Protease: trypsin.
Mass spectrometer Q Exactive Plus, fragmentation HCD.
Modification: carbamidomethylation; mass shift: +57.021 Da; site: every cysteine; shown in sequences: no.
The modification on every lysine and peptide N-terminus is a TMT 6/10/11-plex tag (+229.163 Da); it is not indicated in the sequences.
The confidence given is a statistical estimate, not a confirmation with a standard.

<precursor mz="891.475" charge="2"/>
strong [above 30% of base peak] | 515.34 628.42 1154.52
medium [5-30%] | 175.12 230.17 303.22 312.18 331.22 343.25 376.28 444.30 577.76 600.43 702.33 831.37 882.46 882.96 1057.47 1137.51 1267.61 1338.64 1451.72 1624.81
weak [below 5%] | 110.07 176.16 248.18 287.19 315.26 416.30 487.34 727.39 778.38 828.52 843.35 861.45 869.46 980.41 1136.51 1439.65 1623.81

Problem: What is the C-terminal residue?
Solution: R, that is, arginine.

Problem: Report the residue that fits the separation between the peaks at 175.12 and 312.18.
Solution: A residue mass of 137.06, that of histidine (H), matches the observed gap of 137.06.

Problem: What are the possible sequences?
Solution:
1. TLAIPPEEGFGEHR	0.99

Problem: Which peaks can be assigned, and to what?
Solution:
  110.07 imm(H)
  175.12 y1
  230.17 tag ion
  303.22 a1
  312.18 y2
  331.22 b1
  416.30 a2
  444.30 b2
  487.34 a3
  515.34 b3
  577.76 y10(2+)
  600.43 a4
  628.42 b4
  702.33 y6
  831.37 y7
  882.46 precursor-18(2+)
  882.96 precursor-17(2+)
  1057.47 y9
  1136.51 y10-18
  1154.52 y10
  1267.61 y11
  1338.64 y12
  1451.72 y13

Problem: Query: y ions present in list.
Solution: y1, y2, y6, y7, y9, y10, y11, y12 and y13.